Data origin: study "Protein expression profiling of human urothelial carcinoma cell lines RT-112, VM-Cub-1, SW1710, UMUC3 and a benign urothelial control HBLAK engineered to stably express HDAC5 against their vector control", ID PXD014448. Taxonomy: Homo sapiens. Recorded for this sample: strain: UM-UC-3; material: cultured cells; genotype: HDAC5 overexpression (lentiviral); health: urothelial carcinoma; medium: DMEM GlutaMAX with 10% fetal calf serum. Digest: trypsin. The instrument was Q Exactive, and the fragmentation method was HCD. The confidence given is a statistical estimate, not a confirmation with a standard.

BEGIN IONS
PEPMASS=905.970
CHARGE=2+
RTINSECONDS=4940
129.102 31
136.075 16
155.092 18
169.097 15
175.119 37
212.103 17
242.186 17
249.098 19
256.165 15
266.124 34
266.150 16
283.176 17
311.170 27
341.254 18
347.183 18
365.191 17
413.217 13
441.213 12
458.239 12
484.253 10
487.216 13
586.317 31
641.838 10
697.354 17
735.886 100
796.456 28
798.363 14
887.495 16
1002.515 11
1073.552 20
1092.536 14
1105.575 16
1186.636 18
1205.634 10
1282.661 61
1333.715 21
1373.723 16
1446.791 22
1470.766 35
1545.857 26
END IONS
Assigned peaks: 586.317 y_5 | 796.456 y_7 | 1282.661 y_11 | 641.838 y_11^2 | 212.103 b_2 | 311.170 b_3 | 458.239 b_4 | 129.102 y_1-18 | 283.176 a_3 | 266.150 APP internal | 413.217 FAPP internal | 487.216 PPYE internal | 697.354 PPYEPL internal | 136.075 Imm-Y
Suggested sequence: [Carbamidomethyl]-GPVFAPPYEPLPENVK [35%]
Neutral mass: 1809.925 Da